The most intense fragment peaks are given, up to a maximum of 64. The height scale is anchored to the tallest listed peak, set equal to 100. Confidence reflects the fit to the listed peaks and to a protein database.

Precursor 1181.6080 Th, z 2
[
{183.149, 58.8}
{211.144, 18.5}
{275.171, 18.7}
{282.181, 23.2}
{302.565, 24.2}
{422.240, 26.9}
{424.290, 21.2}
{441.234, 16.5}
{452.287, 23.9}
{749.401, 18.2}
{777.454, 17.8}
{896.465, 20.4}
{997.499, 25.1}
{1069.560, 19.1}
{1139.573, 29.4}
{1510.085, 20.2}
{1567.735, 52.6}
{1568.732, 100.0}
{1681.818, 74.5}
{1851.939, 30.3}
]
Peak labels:
275.171	y2 +QK
422.240	y3 +F
749.401	y7
896.465	y8 +F
997.499	y9 +T
1139.573	y11 +AA
1567.735	y15
441.234	b4
777.454	b8-18
1851.939	b19-18
183.149	PI-28 internal
211.144	PI internal
282.181	PIA internal
452.287	PIAGI internal
Match: ETPIAGILGDQQAATFGQAAFQK (prob. 0.90)
Modifications: none | Chemical formula: C105H164N28O34 | Calculated monoisotopic mass: 2361.1965 Da | Error: +2.1 ppm | Share of listed intensity explained: 59% | Bonds covered: 8 of 22 | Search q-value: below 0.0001 | Source protein: Glycerol kinase GlpK (glpK, A0ACD4B1M4) | Measured neutral mass: 2361.201 Da

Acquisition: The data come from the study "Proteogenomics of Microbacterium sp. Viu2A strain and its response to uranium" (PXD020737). The specimen is from Microbacterium sp. Sample details: strain: Viu2A. Proteins were cut into peptides with trypsin. Run on Q Exactive HF.